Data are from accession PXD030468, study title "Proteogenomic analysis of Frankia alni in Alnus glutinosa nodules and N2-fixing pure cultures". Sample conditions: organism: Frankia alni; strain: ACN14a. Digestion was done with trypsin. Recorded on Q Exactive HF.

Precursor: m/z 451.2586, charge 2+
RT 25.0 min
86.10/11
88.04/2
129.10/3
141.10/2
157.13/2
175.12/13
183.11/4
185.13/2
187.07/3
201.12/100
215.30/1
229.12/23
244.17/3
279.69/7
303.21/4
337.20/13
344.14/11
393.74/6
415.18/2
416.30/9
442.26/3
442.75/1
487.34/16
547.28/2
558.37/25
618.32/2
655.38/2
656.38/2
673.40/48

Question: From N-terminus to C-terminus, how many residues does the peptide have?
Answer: 8 amino acid residues.

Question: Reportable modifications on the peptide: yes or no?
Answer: No, none to report.

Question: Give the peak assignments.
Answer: 175.12 -> y1 +R, 416.30 -> y3 +KI, 487.34 -> y4 +A, 244.17 -> y4(2+), 558.37 -> y5 +A, 279.69 -> y5(2+), 673.40 -> y6 +D, 337.20 -> y6(2+), 229.12 -> b2 +VE, 344.14 -> b3 +D, 415.18 -> b4 +A, 656.38 -> y6-NH3, 201.12 -> a2, 442.26 -> prec-H2O(2+), 442.75 -> prec-NH3(2+), 187.07 -> DA internal, 86.10 -> imm(L/I), 88.04 -> imm(D)

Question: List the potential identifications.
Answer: VEDAAKIR - high

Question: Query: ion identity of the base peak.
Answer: The peak at m/z 201.12 belongs to a2, i.e. the first 2 residues (VE), charge 1+, minus CO.